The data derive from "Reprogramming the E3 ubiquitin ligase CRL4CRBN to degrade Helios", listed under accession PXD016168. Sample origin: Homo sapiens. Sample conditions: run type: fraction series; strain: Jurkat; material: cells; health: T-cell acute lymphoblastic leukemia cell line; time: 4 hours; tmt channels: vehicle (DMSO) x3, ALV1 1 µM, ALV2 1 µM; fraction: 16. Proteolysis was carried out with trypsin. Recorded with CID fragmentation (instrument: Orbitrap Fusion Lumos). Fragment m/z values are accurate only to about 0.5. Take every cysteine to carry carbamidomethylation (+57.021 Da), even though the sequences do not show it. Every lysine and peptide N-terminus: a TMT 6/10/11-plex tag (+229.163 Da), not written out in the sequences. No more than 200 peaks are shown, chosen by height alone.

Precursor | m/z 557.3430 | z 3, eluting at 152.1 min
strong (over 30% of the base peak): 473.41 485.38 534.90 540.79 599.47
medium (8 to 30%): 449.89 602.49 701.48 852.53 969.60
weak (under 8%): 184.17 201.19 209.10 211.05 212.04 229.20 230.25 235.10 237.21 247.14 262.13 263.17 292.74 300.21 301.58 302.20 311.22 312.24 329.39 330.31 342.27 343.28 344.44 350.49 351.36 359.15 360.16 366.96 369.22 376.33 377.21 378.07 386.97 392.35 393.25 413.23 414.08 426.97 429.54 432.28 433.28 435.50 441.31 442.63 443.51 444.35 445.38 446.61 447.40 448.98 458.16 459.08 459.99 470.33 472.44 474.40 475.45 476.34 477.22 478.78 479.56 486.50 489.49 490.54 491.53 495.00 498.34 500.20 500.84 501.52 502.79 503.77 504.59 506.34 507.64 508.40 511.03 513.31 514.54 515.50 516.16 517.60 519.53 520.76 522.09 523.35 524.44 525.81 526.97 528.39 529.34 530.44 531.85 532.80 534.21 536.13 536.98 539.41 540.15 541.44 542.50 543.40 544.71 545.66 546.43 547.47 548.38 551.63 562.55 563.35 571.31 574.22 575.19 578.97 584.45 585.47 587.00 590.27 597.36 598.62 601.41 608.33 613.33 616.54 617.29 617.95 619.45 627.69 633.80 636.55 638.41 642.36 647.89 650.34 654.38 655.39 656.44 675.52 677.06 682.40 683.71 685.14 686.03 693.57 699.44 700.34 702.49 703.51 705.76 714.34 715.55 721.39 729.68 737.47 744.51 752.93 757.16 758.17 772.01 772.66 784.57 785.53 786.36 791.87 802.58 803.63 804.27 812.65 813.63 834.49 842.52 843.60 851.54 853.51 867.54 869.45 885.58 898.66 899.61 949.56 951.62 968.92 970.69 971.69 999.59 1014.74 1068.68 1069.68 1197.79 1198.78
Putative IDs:
- ILEAELAVEPK (prob. 0.99)
Modified residues: only the fixed ones
Elemental formula: C71[13C]8H134N14[15N]2O22
Calculated monoisotopic mass: 1669.0068 Da
Precursor error: +0.2 ppm
Intensity explained: 67%
Bond coverage: 7 of 10
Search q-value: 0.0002
Precursor neutral mass: 1669.007 Da
Assignments:
376.33: y1
473.41: y2
237.21: y2^2+
602.49: y3
701.48: y4
351.36: y4^2+
386.97: y5^2+
543.40: y8^2+
785.53: b5
393.25: b5^2+
898.66: b6
449.89: b6^2+
969.60: b7
485.38: b7^2+
1068.68: b8
534.90: b8^2+
1197.79: b9
599.47: b9^2+
638.41: b4-H2O
474.40: y2 isotope
702.49: y4 isotope
786.36: b5 isotope
899.61: b6 isotope
970.69: b7 isotope
1069.68: b8 isotope
1198.78: b9 isotope